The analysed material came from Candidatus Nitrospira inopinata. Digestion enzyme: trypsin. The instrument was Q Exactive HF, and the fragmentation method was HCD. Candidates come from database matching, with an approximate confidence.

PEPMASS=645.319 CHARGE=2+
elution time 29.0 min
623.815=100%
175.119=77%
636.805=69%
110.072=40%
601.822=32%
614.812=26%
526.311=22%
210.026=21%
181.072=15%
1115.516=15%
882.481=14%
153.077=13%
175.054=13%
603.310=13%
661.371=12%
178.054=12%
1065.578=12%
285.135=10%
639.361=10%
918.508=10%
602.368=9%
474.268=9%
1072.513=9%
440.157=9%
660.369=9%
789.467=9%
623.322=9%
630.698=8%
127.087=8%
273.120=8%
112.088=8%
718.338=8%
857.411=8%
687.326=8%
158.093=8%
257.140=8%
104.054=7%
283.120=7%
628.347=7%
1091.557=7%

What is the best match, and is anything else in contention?
[Carbamyl]-MLQRDEALDR
Certainty: fairly confident

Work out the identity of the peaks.
- 104.054: Imm-M
- 112.088: Imm-R-NH3
- 158.093: y1-NH3
- 175.054: b1
- 175.119: y1
- 273.120: y2-NH3
- 474.268: y4
- 603.310: y5
- 636.805: prec-NH3++
- 687.326: b5
- 718.338: y6
- 857.411: y7-NH3
- 1115.516: b9

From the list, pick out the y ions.
y1, y4, y5 and y6.

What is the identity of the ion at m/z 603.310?
The peak at m/z 603.310 is the ion y5, which here means the last 5 residues (EALDR), charge 1+.

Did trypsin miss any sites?
Uncut after R4; total 1.

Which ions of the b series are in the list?
b1, b5 and b9.